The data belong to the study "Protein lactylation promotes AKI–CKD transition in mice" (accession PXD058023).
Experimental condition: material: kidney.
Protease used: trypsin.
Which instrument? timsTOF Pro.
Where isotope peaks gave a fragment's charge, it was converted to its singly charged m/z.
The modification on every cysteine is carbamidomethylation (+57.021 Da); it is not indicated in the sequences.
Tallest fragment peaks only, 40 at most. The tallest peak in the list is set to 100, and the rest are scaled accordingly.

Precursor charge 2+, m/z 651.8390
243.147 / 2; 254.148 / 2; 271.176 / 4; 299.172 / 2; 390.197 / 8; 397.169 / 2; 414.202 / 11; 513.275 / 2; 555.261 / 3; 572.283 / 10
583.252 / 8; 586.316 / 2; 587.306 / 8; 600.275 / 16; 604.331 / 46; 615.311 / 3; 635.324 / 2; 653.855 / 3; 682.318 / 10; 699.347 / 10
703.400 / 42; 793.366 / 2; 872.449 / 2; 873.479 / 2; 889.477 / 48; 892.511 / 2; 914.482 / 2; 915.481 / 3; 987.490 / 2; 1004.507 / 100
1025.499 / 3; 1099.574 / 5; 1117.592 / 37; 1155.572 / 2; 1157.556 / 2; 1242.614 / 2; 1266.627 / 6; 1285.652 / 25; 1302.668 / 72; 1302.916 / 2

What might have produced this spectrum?
ANIDWVK[hydroxyisobutyryl]ENK
P(correct): 0.90

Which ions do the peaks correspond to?
ion	m/z
y2-H2O+	243.147
a3+	271.176
b3+	299.172
y3+	390.197
b4-NH3+	397.169
b4+	414.202
a5+	572.283
b5-NH3+	583.252
y4-H2O+	586.316
y4-NH3+	587.306
b5+	600.275
y4+	604.331
internal-DWVK[hydroxyisobutyryl]	615.311
b6-NH3+	682.318
b6+	699.347
y5+	703.400
y6-NH3+	872.449
y6+	889.477
y7+	1004.507
b8-NH3+	1025.499
y8-H2O+	1099.574
y8+	1117.592
p+	1302.668

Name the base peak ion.
Identity of m/z 1004.507: y7+ - the last 7 residues (DWVKENK), charge 1+.

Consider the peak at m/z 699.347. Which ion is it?
mz=699.347; ion=b6+; description=the first 6 residues (ANIDWV), charge 1+

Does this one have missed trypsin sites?
No missed sites.